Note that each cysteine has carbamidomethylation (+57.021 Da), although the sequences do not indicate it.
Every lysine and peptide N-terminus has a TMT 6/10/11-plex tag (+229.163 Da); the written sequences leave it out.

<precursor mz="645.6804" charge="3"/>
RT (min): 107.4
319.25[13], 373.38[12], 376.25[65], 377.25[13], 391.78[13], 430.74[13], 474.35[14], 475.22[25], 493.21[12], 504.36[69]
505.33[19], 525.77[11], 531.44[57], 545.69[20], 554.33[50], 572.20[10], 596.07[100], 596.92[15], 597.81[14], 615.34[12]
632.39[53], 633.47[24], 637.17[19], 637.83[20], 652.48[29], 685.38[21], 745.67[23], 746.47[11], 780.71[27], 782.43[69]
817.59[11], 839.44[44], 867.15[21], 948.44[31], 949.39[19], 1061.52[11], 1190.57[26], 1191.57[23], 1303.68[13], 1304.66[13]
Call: QQSDMELEIQQK
Estimated confidence: 99%
Other possibilities: none found
PTMs: only the fixed ones; Chemical formula: C76[13C]8H141N19[15N]2O28S; Calculated mass: 1934.0185 Da; Precursor error: +0.5 ppm; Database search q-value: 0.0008; Neutral mass: 1934.019 Da; Order not fixed by the main ion series: Q1-E6
Ions assigned:
  376.25 y1+
  504.36 y2+
  632.39 y3+
  373.38 y4++
  948.44 b6+
  1061.52 b7+
  531.44 b7++
  1190.57 b8+
  596.07 b8++
  1303.68 b9+
  652.48 b9++
  615.34 y3-NH3+ or y8-H2O++
  780.71 b11++ or y11-H2O++
  377.25 y1+ M+1
  505.33 y2+ M+1
  633.47 y3+ M+1
  949.39 b6+ M+1
  1191.57 b8+ M+1
  1304.66 b9+ M+1

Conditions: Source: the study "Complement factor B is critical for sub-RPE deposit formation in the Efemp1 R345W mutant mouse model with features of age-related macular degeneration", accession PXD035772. Sample source (organism): Mus musculus. Protein digestion was performed with trypsin. Spectra from Orbitrap Fusion Lumos, fragmentation method CID. Fragments were measured at unit resolution, so match them within 0.5 m/z.